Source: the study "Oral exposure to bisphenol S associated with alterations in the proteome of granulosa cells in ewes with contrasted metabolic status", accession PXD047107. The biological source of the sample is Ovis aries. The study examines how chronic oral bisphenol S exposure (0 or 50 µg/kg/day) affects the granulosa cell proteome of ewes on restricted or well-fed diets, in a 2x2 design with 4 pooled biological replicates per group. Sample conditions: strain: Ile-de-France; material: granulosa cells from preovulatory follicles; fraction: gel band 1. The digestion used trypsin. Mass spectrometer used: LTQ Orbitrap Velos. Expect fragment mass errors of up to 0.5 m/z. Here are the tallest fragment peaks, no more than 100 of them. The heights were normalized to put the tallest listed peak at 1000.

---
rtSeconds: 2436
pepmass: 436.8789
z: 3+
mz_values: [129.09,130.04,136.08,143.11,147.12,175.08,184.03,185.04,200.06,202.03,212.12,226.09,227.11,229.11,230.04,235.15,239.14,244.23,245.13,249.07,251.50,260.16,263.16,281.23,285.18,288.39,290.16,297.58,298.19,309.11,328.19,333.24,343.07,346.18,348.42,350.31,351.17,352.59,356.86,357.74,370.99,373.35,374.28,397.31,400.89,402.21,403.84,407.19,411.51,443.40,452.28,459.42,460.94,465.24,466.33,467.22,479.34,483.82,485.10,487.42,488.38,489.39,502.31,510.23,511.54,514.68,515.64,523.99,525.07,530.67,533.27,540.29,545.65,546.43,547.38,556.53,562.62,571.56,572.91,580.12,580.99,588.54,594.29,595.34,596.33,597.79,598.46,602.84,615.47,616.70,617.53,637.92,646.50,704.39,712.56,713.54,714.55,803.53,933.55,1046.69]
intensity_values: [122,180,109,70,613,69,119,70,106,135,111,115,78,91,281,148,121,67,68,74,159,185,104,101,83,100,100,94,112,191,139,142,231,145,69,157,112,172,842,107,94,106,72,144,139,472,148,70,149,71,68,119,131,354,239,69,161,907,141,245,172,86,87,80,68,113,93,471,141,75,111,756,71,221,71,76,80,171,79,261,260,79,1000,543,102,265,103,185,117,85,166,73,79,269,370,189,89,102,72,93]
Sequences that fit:
#1 NDLYVSDAFHK (confidence 0.99)
Precursor error: +0.2 ppm | Bond coverage: 8 of 10 | Neutral mass: 1307.615 Da | Stretches of unproven order: A8-H10
Interpreted peaks: 147.12 (y1), 502.31 (y4), 309.11 (y5^2+), 704.39 (y6), 352.59 (y6^2+), 803.53 (y7), 402.21 (y7^2+), 483.82 (y8^2+), 540.29 (y9^2+), 597.79 (y10^2+), 230.04 (b2), 343.07 (b3), 129.09 (y1-18), 130.04 (y1-17), 212.12 (b2-18), 572.91 (b10-18^2+), 202.03 (a2), 136.08 (Y immonium)